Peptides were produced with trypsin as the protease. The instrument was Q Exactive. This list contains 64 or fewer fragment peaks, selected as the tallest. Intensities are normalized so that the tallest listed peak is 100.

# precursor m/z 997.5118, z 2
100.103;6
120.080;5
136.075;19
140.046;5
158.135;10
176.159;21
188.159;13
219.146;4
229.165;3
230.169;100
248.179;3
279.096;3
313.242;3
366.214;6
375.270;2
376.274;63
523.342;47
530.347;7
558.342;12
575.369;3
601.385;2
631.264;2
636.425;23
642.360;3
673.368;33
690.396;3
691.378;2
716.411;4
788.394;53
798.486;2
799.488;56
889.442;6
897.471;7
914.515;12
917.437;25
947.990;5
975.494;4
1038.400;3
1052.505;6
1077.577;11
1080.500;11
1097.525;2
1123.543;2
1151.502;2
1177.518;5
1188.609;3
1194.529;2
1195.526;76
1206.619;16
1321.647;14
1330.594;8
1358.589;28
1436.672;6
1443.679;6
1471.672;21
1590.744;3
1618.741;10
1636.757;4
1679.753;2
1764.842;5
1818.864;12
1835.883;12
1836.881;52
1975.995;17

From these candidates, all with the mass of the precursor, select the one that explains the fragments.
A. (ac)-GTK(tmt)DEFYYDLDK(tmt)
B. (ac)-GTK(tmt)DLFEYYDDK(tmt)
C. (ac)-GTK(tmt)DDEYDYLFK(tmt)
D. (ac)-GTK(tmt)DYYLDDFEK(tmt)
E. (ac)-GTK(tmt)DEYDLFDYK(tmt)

Choose C, (ac)-GTK(tmt)DDEYDYLFK(tmt).

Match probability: 99%
Peak labels: 120.080 = F immonium, 136.075 = Y immonium, 230.169 = whole tag, 279.096 = internal YD, 376.274 = y1+, 523.342 = y2+, 530.347 = a3+, 558.342 = b3+, 636.425 = y3+, 673.368 = b4+, 788.394 = b5+, 799.488 = y4+, 889.442 = a6+, 897.471 = y10++, 914.515 = y5+, 917.437 = b6+, 947.990 = y11++, 1052.505 = a7+, 1077.577 = y6+, 1080.500 = b7+, 1177.518 = b8-H2O+, 1188.609 = y7-H2O+, 1195.526 = b8+, 1206.619 = y7+, 1321.647 = y8+, 1330.594 = a9+, 1358.589 = b9+, 1436.672 = y9+, 1443.679 = a10+, 1471.672 = b10+, 1590.744 = a11+, 1618.741 = b11+